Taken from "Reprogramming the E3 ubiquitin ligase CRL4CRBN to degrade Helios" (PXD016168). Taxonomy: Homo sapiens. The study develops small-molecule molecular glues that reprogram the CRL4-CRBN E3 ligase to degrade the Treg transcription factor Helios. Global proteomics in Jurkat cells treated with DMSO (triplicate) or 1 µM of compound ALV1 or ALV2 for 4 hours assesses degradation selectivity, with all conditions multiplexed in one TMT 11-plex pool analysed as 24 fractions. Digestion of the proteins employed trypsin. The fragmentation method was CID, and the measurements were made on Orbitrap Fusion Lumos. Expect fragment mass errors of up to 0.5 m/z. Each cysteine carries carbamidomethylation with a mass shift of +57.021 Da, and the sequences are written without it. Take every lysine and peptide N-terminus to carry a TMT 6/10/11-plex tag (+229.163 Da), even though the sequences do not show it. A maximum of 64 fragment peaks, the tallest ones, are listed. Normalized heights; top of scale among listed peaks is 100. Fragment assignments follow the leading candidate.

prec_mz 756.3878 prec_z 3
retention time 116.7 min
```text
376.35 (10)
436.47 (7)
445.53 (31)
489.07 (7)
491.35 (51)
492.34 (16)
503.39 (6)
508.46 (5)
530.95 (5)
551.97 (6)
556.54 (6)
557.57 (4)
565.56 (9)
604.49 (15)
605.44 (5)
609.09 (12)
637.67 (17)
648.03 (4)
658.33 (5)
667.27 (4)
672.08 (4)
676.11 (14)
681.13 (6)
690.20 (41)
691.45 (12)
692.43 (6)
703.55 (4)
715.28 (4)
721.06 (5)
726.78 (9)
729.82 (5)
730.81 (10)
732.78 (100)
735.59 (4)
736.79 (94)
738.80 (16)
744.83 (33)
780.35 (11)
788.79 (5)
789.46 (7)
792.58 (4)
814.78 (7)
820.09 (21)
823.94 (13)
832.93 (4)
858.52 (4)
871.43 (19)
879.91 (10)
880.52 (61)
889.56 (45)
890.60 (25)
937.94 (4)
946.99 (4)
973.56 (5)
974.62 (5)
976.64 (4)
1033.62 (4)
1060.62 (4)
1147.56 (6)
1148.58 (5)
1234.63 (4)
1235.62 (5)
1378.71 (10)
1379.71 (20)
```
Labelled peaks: [(376.35, "y1"), (491.35, "y2"), (691.45, "y4"), (792.58, "y5"), (889.56, "y6"), (445.53, "y6++"), (976.64, "y7"), (1033.62, "y8"), (648.03, "y11++"), (658.33, "b3"), (858.52, "b5"), (973.56, "b6"), (1060.62, "b7"), (1147.56, "b8"), (1234.63, "b9"), (1378.71, "b11"), (690.20, "b11++"), (738.80, "b12++"), (565.56, "b8-H2O++"), (609.09, "b9-H2O++"), (879.91, "b15-H2O++"), (604.49, "y3 or y10++"), (492.34, "y2 13C"), (692.43, "y4 13C"), (890.60, "y6 13C"), (1148.58, "b8 13C")]
Peptide candidates:
- WLEEADSSSGSPTSIDK (99%)
Calculated mass: 2266.1371 Da | Precursor error: +2.0 ppm | Matched intensity: 39% | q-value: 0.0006 | From protein: POU domain, class 3, transcription factor 2 (POU3F2, P20265) | Protein positions: 331-347 | Species: Homo sapiens | Observed mass: 2266.142 Da